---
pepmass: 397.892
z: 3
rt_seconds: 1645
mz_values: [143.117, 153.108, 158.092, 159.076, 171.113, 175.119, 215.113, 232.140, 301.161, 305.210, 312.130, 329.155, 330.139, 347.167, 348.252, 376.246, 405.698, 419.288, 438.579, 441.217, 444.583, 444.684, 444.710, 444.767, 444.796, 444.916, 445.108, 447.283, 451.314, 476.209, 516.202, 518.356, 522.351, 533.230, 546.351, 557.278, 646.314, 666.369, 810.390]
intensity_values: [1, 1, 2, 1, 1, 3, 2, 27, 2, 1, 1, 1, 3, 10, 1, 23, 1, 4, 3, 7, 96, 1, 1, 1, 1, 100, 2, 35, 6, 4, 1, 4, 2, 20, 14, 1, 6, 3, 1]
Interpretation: [+304.2054]-LQLGGEDR, leaning, 80%; else [+304.2054]-LQLGEGDR, doubtful, 10%
Fragment annotation under the best match:
158.092  y(1)-NH3
175.119  y(1)
305.210  tag ion
476.209  y(4)
516.202  y(5)-NH3
518.356  a(2)
533.230  y(5)
546.351  b(2)
646.314  y(6)

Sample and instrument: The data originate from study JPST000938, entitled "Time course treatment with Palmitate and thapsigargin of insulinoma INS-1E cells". The sample was taken from Rattus rattus. The sample: material: INS-1E insulinoma cells; strain: INS-1E. Peptides were produced with trypsin as the protease. Which instrument and fragmentation? LTQ Orbitrap Velos and HCD.